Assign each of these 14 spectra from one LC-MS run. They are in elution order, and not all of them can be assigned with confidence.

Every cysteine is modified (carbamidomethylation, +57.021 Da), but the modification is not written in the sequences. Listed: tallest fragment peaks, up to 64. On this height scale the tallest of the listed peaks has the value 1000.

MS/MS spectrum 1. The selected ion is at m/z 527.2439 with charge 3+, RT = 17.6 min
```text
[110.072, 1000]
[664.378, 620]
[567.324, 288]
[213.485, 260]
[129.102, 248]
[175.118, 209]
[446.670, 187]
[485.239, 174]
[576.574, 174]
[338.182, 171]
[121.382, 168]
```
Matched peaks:
- immonium H, 110.072
- y1, 175.118
- y2, 338.182
- y4, 567.324
- y5, 664.378
What it could be: {"MGAHTTSDDPTKYR": "highly likely, 90%"}
Mass error: +0.1 ppm; Backbone bonds with an ion: 4 of 13; Residues whose order the peaks leave open: M1-D9, T11-K12

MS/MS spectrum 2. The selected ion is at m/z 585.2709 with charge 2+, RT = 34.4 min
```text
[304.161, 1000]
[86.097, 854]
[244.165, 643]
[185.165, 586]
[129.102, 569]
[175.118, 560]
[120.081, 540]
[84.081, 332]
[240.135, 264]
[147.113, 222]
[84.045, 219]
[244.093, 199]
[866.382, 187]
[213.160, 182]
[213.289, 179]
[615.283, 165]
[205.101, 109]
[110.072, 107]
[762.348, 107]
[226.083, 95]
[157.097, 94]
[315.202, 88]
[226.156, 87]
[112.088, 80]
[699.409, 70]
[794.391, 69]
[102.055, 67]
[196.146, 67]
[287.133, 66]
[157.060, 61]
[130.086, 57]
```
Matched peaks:
- immonium E-H2O, 84.045
- a1, 102.055
- immonium R-NH3, 112.088
- immonium F, 120.081
- y1, 175.118
- b2-H2O, 226.083
- b2, 244.093
- y2-NH3, 287.133
- y2, 304.161
- y5-NH3, 615.283
- y6-NH3, 762.348
- b7, 866.382
What it could be: {"ENFFGRDER": "highly likely, 90%"}
Mass error: +1.0 ppm; Backbone bonds with an ion: 3 of 8; Residues whose order the peaks leave open: E1-N2, F3-D7

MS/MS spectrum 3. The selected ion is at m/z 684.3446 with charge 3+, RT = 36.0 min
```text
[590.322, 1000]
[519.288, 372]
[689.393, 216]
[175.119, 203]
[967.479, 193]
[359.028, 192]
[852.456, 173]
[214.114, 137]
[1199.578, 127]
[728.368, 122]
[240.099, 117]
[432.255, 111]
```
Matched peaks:
- y1, 175.119
- y4, 432.255
- y5, 519.288
- y6, 590.322
- y7, 689.393
- b6, 728.368
- y8, 852.456
- y9, 967.479
- b10, 1199.578
What it could be: {"KGEREQVEQDYVASTGVR": "highly likely, 90%"}
Mass error: +2.0 ppm; Backbone bonds with an ion: 8 of 17; Residues whose order the peaks leave open: K1-Q6, V7-Q9, T15-V17

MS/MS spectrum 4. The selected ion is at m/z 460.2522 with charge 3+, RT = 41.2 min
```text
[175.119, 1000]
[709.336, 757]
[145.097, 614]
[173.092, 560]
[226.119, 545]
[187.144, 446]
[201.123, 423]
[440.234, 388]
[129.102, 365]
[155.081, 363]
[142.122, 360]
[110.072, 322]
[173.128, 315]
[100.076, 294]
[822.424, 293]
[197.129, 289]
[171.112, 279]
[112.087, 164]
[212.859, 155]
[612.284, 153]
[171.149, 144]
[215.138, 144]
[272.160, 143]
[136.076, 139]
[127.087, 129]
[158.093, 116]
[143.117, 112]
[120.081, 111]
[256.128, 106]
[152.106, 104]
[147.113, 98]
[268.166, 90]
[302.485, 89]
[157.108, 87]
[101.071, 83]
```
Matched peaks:
- immonium H, 110.072
- immonium R-NH3, 112.087
- internal-PG-CO, 127.087
- internal-AV-CO, 143.117
- internal-TA-CO, 145.097
- internal-PG, 155.081
- y1-H2O, 157.108
- y1-NH3, 158.093
- internal-AV, 171.112
- internal-TA, 173.092
- y1, 175.119
- a2, 187.144
- b2-H2O, 197.129
- b2, 215.138
- b3-H2O, 268.166
- internal-TAV, 272.160
- y4, 440.234
- y6, 612.284
- y7, 709.336
- y8, 822.424
What it could be: {"LTATAVLPGDAHGR": "highly likely, 90%"}
Mass error: -1.2 ppm; Backbone bonds with an ion: 6 of 13; Residues whose order the peaks leave open: L1-T2, A3-V6, G9-D10, A11-G13

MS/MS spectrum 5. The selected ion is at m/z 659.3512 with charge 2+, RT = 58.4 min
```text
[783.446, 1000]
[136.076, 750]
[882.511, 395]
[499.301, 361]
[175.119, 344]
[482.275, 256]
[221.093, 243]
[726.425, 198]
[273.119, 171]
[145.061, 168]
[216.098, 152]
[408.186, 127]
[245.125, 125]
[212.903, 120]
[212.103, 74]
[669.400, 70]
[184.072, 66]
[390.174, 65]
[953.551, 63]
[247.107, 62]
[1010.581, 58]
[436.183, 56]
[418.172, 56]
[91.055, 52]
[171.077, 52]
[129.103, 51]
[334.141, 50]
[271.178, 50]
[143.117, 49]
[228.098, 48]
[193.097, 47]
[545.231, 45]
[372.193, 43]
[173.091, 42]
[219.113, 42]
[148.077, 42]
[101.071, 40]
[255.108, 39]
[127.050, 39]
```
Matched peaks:
- internal-GS-H2O, 127.050
- immonium Y, 136.076
- internal-GS, 145.061
- y1, 175.119
- a2, 193.097
- internal-PN, 212.103
- internal-SGA, 216.098
- b2, 221.093
- y2-NH3, 271.178
- internal-GSGA, 273.119
- a5, 408.186
- b5-H2O, 418.172
- b5, 436.183
- y4-NH3, 482.275
- y4, 499.301
- y6, 669.400
- y7, 726.425
- y8, 783.446
- y9, 882.511
- y10, 953.551
- y11, 1010.581
What it could be: {"YGSGAVGGGIPNLR": "almost certain, 99%"}
Mass error: +3.1 ppm; Backbone bonds with an ion: 9 of 13; Residues whose order the peaks leave open: Y1-G2, G9-I10, P11-L13

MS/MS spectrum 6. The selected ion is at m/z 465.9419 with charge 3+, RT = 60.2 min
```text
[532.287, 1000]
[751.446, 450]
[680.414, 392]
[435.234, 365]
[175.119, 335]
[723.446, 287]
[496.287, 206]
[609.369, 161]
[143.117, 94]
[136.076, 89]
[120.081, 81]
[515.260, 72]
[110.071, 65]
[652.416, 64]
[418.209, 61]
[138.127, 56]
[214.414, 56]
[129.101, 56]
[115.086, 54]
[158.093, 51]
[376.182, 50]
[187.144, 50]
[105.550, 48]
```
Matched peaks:
- immonium Y, 136.076
- y1-NH3, 158.093
- y1, 175.119
- y3-NH3, 418.209
- y3, 435.234
- b4, 496.287
- y4-NH3, 515.260
- y4, 532.287
- b5, 609.369
- a6, 652.416
- b6, 680.414
- a7, 723.446
- b7, 751.446
What it could be: {"IRPEIAALPPYR": "almost certain, 99%"}
Mass error: +0.3 ppm; Backbone bonds with an ion: 7 of 11; Residues whose order the peaks leave open: I1-E4, P10-Y11

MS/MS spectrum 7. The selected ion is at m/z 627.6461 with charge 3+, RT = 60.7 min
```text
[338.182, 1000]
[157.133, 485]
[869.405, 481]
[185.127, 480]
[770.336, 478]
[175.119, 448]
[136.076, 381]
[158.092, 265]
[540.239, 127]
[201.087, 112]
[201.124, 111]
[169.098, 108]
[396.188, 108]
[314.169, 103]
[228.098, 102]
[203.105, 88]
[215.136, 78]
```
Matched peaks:
- immonium Y, 136.076
- a2, 157.133
- y1-NH3, 158.092
- internal-PA, 169.098
- y1, 175.119
- b2, 185.127
- internal-AE, 201.087
- internal-VT, 201.124
- b3, 314.169
- y2, 338.182
- y4, 540.239
- y6, 770.336
- y7, 869.405
What it could be: {"LAEVSPATGSVVTESDYR": "highly likely, 90%"}
Mass error: +0.1 ppm; Backbone bonds with an ion: 7 of 17; Residues whose order the peaks leave open: L1-A2, V4-V11, T13-E14, S15-D16

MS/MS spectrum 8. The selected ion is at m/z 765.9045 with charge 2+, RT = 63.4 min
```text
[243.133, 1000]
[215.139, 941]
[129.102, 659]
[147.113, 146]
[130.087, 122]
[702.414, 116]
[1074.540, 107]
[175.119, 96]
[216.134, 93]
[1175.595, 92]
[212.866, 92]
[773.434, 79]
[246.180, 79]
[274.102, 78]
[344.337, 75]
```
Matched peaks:
- y1-H2O, 129.102
- y1-NH3, 130.087
- y1, 147.113
- a2, 215.139
- b2, 243.133
- y2, 246.180
- internal-TGD, 274.102
- y7, 702.414
- y11, 1074.540
- y12, 1175.595
What it could be: {"LELTGDEATGANIVK": "highly likely, 90%"}
Mass error: +0.5 ppm; Backbone bonds with an ion: 6 of 14; Residues whose order the peaks leave open: L1-E2, G5-A8, T9-I13

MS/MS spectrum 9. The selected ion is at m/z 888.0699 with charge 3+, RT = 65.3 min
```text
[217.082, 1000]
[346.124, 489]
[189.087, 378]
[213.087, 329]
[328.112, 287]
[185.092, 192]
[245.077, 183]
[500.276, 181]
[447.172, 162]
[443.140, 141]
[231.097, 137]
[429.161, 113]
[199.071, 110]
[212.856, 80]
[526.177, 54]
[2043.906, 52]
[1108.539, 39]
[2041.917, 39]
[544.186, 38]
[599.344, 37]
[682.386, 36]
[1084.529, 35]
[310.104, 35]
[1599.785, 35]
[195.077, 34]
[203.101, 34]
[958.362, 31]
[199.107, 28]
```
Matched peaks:
- internal-PD-CO, 185.092
- a2, 189.087
- b2-H2O, 199.071
- internal-TP, 199.107
- internal-ET-CO, 203.101
- internal-PD, 213.087
- b2, 217.082
- internal-ET, 231.097
- internal-DE, 245.077
- b3-H2O, 328.112
- b3, 346.124
- b4-H2O, 429.161
- internal-PDDD, 443.140
- b4, 447.172
- y4, 500.276
- internal-PDDDT, 544.186
- y5, 599.344
- y20++, 1108.539
What it could be: {"TDETPDDDTLADDTATETRVPLDR": "about even, 60%"}

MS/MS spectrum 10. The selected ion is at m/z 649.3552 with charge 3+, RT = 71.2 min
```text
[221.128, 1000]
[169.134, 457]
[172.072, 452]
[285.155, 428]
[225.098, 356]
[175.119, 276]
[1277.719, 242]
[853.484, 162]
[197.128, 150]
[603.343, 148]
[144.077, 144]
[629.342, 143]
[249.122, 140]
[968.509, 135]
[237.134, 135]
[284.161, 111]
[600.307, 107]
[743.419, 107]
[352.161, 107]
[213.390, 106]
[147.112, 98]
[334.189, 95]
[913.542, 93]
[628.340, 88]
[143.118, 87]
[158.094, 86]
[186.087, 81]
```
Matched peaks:
- y1-NH3, 158.094
- y1, 175.119
- a2, 221.128
- b2, 249.122
- internal-SPV, 284.161
- y5, 603.343
- y7, 853.484
- y8, 968.509
- y11, 1277.719
What it could be: {"TFPVHSPVIDHIEVVTR": "highly likely, 90%"}
Mass error: +0.8 ppm; Backbone bonds with an ion: 6 of 16; Residues whose order the peaks leave open: T1-F2, P3-S6, P7-I9, H11-I12, E13-T16

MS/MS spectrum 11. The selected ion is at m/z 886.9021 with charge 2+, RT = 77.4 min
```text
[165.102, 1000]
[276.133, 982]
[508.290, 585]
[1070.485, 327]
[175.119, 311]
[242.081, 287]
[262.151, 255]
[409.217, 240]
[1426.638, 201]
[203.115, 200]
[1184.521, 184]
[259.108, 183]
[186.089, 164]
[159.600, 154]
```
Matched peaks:
- y1, 175.119
- b2-NH3, 259.108
- y2, 262.151
- b2, 276.133
- y3, 409.217
- y4, 508.290
- y10, 1070.485
- y11, 1184.521
- y14, 1426.638
What it could be: {"FQAGGQNGGGFEDVFSR": "almost certain, 99%"}
Mass error: -1.0 ppm; Backbone bonds with an ion: 8 of 16; Residues whose order the peaks leave open: F1-Q2, G4-Q6, G8-D13

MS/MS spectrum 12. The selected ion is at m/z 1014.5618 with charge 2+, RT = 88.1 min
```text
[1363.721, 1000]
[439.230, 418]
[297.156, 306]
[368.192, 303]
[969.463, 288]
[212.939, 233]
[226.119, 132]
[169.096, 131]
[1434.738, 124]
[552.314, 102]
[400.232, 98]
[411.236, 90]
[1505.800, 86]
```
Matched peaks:
- internal-PA, 169.096
- internal-PQ, 226.119
- internal-PAGA, 297.156
- internal-PAGAA, 368.192
- y3, 400.232
- internal-PAGAAA, 439.230
- y8, 969.463
- y12, 1363.721
- y13, 1434.738
- y14, 1505.800
What it could be: {"LLPAGAAAPALLPVDEEPQR": "highly likely, 90%"}
Mass error: +1.9 ppm; Backbone bonds with an ion: 5 of 19; Residues whose order the peaks leave open: L1-A6, P9-L12, P13-E17, P18-R20

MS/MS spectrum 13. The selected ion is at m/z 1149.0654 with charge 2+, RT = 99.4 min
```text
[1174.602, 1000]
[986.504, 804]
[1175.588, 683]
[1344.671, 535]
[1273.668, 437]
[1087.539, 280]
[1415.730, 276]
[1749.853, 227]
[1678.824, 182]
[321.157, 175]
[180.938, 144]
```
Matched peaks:
- y9, 986.504
- y10, 1087.539
- y11, 1174.602
- y12, 1273.668
- y13, 1344.671
- y14, 1415.730
What it could be: {"VAGGYTAFDAAVSTPELMGQVGR": "highly likely, 90%"}
Mass error: +0.2 ppm; Backbone bonds with an ion: 6 of 22; Residues whose order the peaks leave open: V1-D9, P15-R23

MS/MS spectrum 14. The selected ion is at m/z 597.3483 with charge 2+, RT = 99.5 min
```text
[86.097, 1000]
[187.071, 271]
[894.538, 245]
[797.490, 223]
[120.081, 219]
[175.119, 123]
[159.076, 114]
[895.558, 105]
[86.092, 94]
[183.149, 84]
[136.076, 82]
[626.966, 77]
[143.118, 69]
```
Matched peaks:
- immonium L/I, 86.097
- a2, 159.076
- y1, 175.119
- b2, 187.071
- y7, 797.490
- y8, 894.538
What it could be: {"DALPPLLEAVR": "highly likely, 90%"}
Mass error: +0.4 ppm; Backbone bonds with an ion: 4 of 10; Residues whose order the peaks leave open: D1-A2, P5-V10

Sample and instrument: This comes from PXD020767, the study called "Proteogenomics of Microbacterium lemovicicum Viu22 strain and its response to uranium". In terms of species, the sample is from Microbacterium sp. LEw-1055. Proteins separated by SDS-PAGE, bands sliced and digested with trypsin; peptides analysed by nanoLC-MS/MS on a Q Exactive HF with a 180-min gradient. Experimental condition: strain: Viu22. The peptides result from digestion with trypsin. Spectrometer: Q Exactive HF.